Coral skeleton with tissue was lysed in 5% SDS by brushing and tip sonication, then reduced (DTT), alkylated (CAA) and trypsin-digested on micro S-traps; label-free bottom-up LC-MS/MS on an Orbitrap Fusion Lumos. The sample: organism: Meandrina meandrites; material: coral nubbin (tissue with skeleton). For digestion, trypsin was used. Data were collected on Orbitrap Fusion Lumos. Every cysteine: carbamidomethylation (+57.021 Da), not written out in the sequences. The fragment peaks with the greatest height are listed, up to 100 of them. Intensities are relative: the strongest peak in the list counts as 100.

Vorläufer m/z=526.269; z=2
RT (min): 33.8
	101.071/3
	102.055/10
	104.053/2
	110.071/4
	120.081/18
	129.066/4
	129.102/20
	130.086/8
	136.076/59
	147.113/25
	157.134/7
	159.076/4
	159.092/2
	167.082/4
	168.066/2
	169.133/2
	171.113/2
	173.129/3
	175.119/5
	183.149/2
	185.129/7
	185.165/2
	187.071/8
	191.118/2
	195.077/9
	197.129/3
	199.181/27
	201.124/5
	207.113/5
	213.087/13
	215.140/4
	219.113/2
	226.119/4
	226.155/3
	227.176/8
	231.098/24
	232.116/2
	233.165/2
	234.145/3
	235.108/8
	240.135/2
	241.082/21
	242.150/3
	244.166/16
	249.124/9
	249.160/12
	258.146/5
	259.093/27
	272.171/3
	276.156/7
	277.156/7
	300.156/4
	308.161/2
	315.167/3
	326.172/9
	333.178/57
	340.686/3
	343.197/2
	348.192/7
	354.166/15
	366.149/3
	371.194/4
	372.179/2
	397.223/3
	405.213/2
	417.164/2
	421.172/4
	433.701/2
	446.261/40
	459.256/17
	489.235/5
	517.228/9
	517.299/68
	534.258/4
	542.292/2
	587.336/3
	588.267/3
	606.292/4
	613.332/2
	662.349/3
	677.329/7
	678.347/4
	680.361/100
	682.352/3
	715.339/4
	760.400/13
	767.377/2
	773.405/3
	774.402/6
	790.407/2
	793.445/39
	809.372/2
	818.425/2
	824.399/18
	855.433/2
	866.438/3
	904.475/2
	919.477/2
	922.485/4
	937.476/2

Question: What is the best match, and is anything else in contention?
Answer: EEIYAIGEK [firm, 99%]

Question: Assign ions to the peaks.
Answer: 102.055 is a1, 129.102 is y1-H2O, 130.086 is y1-NH3, 136.076 is imm Y, 147.113 is y1, 157.134 is int(AI-CO), 159.076 is int(GE-CO), 171.113 is int(IG), 185.129 is int(AI), 187.071 is int(GE), 207.113 is int(YA-CO), 231.098 is a2, 235.108 is int(YA), 241.082 is b2-H2O, 242.150 is int(AIG), 249.160 is int(IY-CO), 258.146 is y2-H2O, 259.093 is b2, 276.156 is y2, 277.156 is int(IY), 300.156 is int(IGE), 315.167 is y3-H2O, 333.178 is y3, 340.686 is y6 2+, 348.192 is int(IYA), 354.166 is b3-H2O, 371.194 is int(AIGE), 372.179 is b3, 397.223 is y7 2+, 405.213 is int(YAIG), 446.261 is y4, 517.228 is b4-H2O, 517.299 is y5, 588.267 is b5-H2O, 662.349 is y6-H2O, 680.361 is y6, 793.445 is y7, 904.475 is y8-H2O, 922.485 is y8

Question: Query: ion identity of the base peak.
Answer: m/z 680.361 represents y6, namely the last 6 residues (YAIGEK), charge 1+.

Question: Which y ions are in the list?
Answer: y1, y2, y3, y4, y5, y6, y7 and y8.

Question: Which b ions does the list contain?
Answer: b2 and b3.

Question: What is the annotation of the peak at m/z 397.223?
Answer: You are looking at y7 2+ at m/z 397.223, which corresponds to the last 7 residues (IYAIGEK), charge 2+.